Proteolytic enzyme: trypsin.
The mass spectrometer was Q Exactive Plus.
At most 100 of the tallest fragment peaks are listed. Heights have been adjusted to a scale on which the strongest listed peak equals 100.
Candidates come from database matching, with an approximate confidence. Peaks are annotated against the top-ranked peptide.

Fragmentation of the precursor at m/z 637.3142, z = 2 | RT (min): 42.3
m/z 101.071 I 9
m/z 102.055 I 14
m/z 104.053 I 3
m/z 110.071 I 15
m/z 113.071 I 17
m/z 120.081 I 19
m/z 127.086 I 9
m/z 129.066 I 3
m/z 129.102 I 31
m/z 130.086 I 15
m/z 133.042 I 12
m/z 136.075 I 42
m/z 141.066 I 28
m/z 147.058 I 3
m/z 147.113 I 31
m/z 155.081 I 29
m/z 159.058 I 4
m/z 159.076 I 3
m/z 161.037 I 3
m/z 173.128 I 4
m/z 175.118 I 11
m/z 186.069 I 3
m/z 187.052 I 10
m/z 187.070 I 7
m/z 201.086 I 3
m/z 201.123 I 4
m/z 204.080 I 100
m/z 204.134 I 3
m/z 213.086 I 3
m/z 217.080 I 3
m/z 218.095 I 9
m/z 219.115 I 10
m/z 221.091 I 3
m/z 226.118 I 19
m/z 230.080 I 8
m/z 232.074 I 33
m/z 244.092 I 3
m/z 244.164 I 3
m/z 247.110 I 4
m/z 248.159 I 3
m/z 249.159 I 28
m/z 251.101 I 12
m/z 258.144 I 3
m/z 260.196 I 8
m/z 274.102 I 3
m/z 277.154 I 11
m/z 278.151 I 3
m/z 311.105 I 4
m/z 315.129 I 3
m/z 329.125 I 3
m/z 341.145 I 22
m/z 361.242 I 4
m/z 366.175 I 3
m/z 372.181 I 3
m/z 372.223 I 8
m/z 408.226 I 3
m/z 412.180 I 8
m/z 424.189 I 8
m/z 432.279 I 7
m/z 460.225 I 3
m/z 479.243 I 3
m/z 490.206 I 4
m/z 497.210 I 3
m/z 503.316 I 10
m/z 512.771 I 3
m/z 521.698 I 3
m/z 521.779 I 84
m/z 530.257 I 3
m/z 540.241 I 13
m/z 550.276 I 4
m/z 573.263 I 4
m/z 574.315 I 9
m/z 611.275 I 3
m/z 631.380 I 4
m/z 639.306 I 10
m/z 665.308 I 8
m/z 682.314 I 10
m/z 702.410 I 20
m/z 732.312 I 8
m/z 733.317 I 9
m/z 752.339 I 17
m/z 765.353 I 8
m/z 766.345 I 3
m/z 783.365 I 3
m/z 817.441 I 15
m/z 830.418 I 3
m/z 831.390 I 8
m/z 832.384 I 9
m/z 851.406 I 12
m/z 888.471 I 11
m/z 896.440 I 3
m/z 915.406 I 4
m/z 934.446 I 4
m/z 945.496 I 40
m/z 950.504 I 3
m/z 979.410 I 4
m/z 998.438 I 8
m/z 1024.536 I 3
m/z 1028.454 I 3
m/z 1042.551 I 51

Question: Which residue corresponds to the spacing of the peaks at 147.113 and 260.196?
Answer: The gap comes to 113.083. The residue that fits is leucine or isoleucine (L/I), residue mass 113.084.

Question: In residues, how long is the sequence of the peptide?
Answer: The peptide is 13 residues long.

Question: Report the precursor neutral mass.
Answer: 1272.614 Da, from (m/z − 1.00728) × 2.

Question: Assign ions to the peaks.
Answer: 147.11 = y1 +K, 260.20 = y2 +L, 361.24 = y3 +T, 432.28 = y4 +A, 503.32 = y5 +A, 631.38 = y6 +Q, 702.41 = y7 +A, 817.44 = y8 +D, 888.47 = y9 +A, 945.50 = y10 +G, 1042.55 = y11 +P, 521.78 = y11²⁺, 232.07 = b2 +C[Carbamidomethyl]A, 329.13 = b3 +P, 129.10 = y1-H2O, 130.09 = y1-NH3, 1024.54 = y11-H2O, 512.77 = y11-H2O²⁺, 133.04 = a1, 204.08 = a2, 127.09 = internal-PG-CO, 129.07 = internal-GA, 155.08 = internal-PG, 159.08 = internal-AD-CO, 187.07 = internal-AD, 226.12 = internal-APG, 244.09 = internal-GAD, 315.13 = internal-DAQ, 341.15 = internal-PGAD, 412.18 = internal-PGADA, 540.24 = internal-PGADAQ, 101.07 = immonium Q

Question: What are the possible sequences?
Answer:
1. C[Carbamidomethyl]APGADAQAATLK: 0.99

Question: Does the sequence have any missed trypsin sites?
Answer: No missed sites.

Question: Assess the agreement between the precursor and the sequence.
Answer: The calculated m/z comes out at 637.3139, for an error of +0.5 ppm.

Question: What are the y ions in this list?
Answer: y1, y2, y3, y4, y5, y6, y7, y8, y9, y10 and y11.